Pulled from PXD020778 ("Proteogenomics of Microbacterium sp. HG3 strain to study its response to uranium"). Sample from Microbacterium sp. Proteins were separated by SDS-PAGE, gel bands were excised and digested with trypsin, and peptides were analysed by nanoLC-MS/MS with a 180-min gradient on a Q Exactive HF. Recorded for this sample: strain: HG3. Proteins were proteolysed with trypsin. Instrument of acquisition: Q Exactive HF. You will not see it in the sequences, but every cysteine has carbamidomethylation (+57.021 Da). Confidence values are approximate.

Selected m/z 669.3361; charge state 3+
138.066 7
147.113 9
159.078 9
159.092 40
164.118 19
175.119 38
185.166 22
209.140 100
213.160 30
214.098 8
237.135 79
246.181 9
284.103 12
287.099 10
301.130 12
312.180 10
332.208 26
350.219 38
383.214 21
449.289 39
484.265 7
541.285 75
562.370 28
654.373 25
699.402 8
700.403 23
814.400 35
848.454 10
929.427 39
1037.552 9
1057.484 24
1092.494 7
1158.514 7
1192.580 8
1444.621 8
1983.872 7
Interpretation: HVIVIGGGDTGADCIGTAHR
Probability correct: 99%
Precursor error: +3.2 ppm | Share of listed intensity explained: 79% | Protein match: Glutamate synthase subunit beta (NMQ05_08940, A0ACD4BB32) | Position in protein: 284-303 | Precursor neutral mass: 2004.986 Da
Fragment assignments: 175.119 y1, 312.180 y2, 383.214 y3, 484.265 y4, 541.285 y5, 654.373 y6, 814.400 y7, 929.427 y8, 1057.484 y10, 1444.621 y15, 237.135 b2, 350.219 b3, 449.289 b4, 562.370 b5, 848.454 b9, 1192.580 b13, 332.208 b3-H2O, 209.140 a2, 159.078 internal TG, 185.166 internal VI-CO, 213.160 internal VI, 287.099 internal GGGD